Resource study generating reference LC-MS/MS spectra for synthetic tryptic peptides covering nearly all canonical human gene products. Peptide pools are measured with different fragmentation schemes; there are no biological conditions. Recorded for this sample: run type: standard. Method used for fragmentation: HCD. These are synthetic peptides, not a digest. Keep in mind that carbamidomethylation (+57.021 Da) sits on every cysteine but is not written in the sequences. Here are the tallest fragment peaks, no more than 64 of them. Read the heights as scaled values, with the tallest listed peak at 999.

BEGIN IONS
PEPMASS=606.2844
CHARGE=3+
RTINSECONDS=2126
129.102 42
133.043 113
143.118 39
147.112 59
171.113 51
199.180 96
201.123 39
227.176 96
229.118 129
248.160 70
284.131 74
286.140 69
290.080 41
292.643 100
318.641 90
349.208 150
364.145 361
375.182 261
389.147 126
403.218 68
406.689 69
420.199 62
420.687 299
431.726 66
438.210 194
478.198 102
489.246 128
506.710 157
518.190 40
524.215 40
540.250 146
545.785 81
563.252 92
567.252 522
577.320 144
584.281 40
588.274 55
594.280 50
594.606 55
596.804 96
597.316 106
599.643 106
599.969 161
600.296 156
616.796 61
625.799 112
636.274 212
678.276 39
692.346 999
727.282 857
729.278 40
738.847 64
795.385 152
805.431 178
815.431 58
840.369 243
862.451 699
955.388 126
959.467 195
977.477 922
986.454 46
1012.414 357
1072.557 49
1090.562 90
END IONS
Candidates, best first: {"HNSVECLDGLDDITTK": "99%"}
PTMs: only the fixed ones; Elemental formula: C74H121N21O30S; Mass error: +0.3 ppm; Share of listed intensity explained: 78%; Measured neutral mass: 1815.831 Da; Order not shown by the fragments: H1-V4
Identified fragments:
129.102	y1-H2O
133.043	immonium C(cam)
143.118	int GL-CO
147.112	y1
171.113	int GL
201.123	int VE-CO
229.118	int VE
248.160	y2
284.131	b5^2
286.140	int LDG
290.080	int EC
349.208	y3
364.145	b6^2
389.147	int VEC
403.218	y7^2
420.199	b4-H2O
420.687	b7^2
431.726	y8^2
438.210	b4
478.198	b8^2
489.246	y9^2
506.710	b9^2
518.190	int ECLD
545.785	y10^2
563.252	b10^2
567.252	b5
577.320	y5
616.796	y11-H2O^2
625.799	y11^2
678.276	b12^2
692.346	y6
727.282	b6
805.431	y7
840.369	b7
862.451	y8
955.388	b8
959.467	y9-H2O
977.477	y9
1012.414	b9
1072.557	y10-H2O
1090.562	y10